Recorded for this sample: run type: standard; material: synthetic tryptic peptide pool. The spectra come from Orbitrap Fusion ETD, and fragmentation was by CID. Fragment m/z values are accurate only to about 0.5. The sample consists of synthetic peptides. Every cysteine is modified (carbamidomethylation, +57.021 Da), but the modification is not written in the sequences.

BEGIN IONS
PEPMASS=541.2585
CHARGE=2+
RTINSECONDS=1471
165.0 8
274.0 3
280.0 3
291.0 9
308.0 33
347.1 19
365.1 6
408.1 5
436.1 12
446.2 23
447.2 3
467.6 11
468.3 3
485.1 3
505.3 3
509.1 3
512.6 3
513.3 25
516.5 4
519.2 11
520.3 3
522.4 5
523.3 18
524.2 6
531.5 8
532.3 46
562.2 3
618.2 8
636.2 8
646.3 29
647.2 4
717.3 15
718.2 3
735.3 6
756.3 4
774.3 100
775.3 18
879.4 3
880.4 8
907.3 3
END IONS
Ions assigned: 347.1 (y3+) | 446.2 (y4+) | 646.3 (y6+) | 774.3 (y8+) | 467.6 (y9++) | 308.0 (b2+) | 365.1 (b3+) | 436.1 (b4+) | 636.2 (b6+) | 735.3 (b7+) | 907.3 (b9+) | 756.3 (y8-H2O+) | 291.0 (b2-NH3+) | 519.2 (b5-H2O+) | 618.2 (b6-H2O+) | 280.0 (a2+) | 408.1 (a4+) | 509.1 (a5+) | 879.4 (a9+) | 717.3 (y7+ or b7-H2O+) | 532.3 (precursor-H2O++) | 447.2 (y4+ M+1) | 520.3 (b5-H2O+ M+1) | 647.2 (y6+ M+1) | 775.3 (y8+ M+1)
Best candidate: FCGATVVGDR
Certainty: 99%
Mods: only the fixed ones | Chemical formula: C45H72N14O15S | Error: +0.2 ppm | Share of listed intensity explained: 79% | Backbone bonds with an ion: 7 of 9 | Precursor neutral mass: 1080.502 Da | Termini: one end was not made by the enzyme | Stretches of unproven order: T5-V6, G8-D9